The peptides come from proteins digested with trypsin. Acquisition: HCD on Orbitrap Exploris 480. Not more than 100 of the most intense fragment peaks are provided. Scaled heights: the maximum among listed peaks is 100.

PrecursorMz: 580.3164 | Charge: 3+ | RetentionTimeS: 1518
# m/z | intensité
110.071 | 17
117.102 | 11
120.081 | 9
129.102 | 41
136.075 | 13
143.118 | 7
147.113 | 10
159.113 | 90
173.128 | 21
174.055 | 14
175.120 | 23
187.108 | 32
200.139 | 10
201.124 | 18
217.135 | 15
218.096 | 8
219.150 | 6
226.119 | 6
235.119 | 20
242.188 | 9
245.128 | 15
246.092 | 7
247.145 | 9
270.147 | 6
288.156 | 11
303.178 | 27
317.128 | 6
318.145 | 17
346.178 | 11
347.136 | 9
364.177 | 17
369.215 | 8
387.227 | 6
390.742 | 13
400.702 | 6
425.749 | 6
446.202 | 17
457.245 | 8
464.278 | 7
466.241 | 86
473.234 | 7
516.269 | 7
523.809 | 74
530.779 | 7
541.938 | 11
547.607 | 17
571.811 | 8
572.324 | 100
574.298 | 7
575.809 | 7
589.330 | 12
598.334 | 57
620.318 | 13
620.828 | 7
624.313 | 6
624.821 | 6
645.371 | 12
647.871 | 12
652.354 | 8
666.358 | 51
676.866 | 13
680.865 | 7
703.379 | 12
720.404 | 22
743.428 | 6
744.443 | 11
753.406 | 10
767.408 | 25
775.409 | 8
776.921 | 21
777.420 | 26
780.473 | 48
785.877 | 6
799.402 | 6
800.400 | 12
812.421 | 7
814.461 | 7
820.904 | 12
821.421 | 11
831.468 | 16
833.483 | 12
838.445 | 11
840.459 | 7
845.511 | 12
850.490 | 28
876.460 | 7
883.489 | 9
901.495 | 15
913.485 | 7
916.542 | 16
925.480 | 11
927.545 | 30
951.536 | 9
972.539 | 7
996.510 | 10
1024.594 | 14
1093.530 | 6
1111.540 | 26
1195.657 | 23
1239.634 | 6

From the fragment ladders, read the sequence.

Precursor m/z 580.3164, charge 3+, neutral mass 1737.927 Da.

With water plus a proton (19.018) as the starting point, the y ladder from the C-terminus reads:
y1 175.120: +156.102 = R
y ion 303.178: +128.058 = a mass that would fit Q, or A + G
y ion 466.241: +163.063 = Y
y ion 666.358: +200.117 = a mass that would fit L/I + S, or T + V
y ion 767.408: +101.050 = T
y ion 838.445: +71.037 = A
y ion 925.480: +87.035 = S
y ion 996.510: +71.030 = A
y ion 1111.540: +115.030 = D
y ion 1239.634: +128.094 = K
Taking the last y ion from MH+ leaves 499.30 = unidentified residues

The b series goes from the N-terminus, and its starting value is a proton (1.007):
b2 187.108: +186.101 = a mass that would fit S + V
b3 288.156: +101.048 = T
b4 387.227: +99.071 = V
b ion 743.428: +356.201 = unidentified residues
b ion 814.461: +71.033 = A
b ion 901.495: +87.034 = S
b ion 972.539: +71.044 = A

Between the cleavages of b 387.227 and y 1239.634, by the precursor mass: 113.08 = L/I

What the steps support is [186.101 Da]TVLKDASAT[200.117 Da]Y[128.058 Da]R; they leave the rest open. Read L as L or I.

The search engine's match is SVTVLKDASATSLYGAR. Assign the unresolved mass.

Gap 186.101 -> SV (186.100)
Gap 200.117 -> SL (200.116)
Gap 128.058 -> GA (128.059)
The whole peptide comes to 1737.926 Da, against 1737.927 measured.

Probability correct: 0.99
Fragment annotation: imm. Y = 136.08; a2 = 159.11; y1 = 175.12; b2 = 187.11; b3-H2O = 270.15; b3 = 288.16; y3 = 303.18; b4-H2O = 369.22; b4 = 387.23; y4 = 466.24; b12-H2O²⁺ = 571.81; y12²⁺ = 620.32; y6 = 666.36; y13²⁺ = 676.87; b7 = 743.43; y7 = 767.41; y15²⁺ = 776.92; y15²⁺ isotope = 777.42; b8 = 814.46; y8-NH3 = 821.42; y8 = 838.45; b9-H2O = 883.49; b9 = 901.50; y9 = 925.48; b10 = 972.54; y10 = 996.51; y11-H2O = 1093.53; y11 = 1111.54; y12 = 1239.63